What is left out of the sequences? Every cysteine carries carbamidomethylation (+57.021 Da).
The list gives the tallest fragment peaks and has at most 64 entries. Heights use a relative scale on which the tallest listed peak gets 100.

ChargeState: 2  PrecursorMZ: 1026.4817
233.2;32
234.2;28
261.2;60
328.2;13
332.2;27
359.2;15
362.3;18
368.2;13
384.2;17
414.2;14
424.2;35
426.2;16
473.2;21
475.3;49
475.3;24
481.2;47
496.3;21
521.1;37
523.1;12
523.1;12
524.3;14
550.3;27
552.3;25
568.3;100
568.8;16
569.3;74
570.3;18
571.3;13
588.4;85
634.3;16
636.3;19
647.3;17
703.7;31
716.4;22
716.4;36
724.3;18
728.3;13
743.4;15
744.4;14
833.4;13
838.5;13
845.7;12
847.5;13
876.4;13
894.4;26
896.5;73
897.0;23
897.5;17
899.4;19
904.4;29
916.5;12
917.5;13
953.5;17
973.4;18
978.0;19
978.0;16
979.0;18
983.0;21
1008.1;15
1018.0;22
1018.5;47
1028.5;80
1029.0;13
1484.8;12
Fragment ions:
a2	233.2
b2	261.2
b3	424.2
y4	475.3
b4	481.2
b5-H2O	550.3
b5	568.3
y5	588.4
b6-H2O	647.3
y6	716.4
b8-H2O	876.4
b8	894.4
y16++	896.5
y8-NH3	899.4
y8	916.5
y17++	978.0
y13	1484.8
Suggested sequence: PYYGSPNDEIAEQINDVK
P(correct): 99%
PTMs: none
Explained intensity: 40%
From protein: DNA topoisomerase 2 (TOP2, P06786)
Species: Saccharomyces cerevisiae
Observed mass: 2050.949 Da

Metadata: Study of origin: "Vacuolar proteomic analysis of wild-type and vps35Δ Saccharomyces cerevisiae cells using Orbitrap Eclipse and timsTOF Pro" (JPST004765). Organism: Saccharomyces cerevisiae. The sample: strain: BY4741; material: isolated vacuoles; genotype: vps35 deletion; time: stationary phase. Proteolysis: trypsin. Fragment masses are of low resolution, good to about 0.5 m/z.